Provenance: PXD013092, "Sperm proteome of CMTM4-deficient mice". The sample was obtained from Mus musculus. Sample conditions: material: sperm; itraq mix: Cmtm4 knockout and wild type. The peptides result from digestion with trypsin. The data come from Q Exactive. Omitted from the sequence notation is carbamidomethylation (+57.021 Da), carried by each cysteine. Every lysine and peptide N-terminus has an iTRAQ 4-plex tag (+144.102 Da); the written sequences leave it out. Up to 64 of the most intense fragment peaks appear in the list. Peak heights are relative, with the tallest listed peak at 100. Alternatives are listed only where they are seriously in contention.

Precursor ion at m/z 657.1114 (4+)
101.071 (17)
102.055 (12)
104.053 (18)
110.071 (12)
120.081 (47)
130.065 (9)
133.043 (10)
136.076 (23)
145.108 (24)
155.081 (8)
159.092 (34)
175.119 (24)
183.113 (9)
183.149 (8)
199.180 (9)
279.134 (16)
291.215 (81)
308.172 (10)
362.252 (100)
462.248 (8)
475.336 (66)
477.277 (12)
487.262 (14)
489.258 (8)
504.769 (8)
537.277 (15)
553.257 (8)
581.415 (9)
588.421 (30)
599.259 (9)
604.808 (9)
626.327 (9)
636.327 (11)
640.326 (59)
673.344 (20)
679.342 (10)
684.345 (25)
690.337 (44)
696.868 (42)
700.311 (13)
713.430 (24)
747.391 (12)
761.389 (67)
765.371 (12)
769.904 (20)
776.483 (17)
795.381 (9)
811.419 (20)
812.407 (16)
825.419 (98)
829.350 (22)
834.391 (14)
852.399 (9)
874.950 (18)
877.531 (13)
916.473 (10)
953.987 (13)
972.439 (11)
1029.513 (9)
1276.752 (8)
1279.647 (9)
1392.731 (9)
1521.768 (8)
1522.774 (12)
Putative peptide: YLEEERPFAIEQVTGMLLAK (99%)
PTMs: only the fixed ones
Elemental formula: C114[13C]6H193N27[15N]2O34S
Monoisotopic mass: 2624.4127 Da
Precursor mass error: +1.4 ppm
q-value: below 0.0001
Protein match: Heat shock 70 kDa protein 4L (Hspa4l, P48722)
Taxon: Mus musculus
Matched peaks: 291.215 [y1]; 362.252 [y2]; 475.336 [y3]; 588.421 [y4]; 776.483 [y6]; 877.531 [y7]; 308.172 [b1]; 679.342 [b4]; 604.808 [b8(2+)]; 1279.647 [b9]; 640.326 [b9(2+)]; 1392.731 [b10]; 696.868 [b10(2+)]; 1521.768 [b11]; 761.389 [b11(2+)]; 825.419 [b12(2+)]; 874.950 [b13(2+)]; 953.987 [b15(2+)]; 916.473 [b14-H2O(2+)]; 101.071 [Q immonium]; 102.055 [E immonium]; 104.053 [M immonium]; 120.081 [F immonium]; 136.076 [Y immonium]; 145.108 [whole tag]; 1522.774 [b11 13C]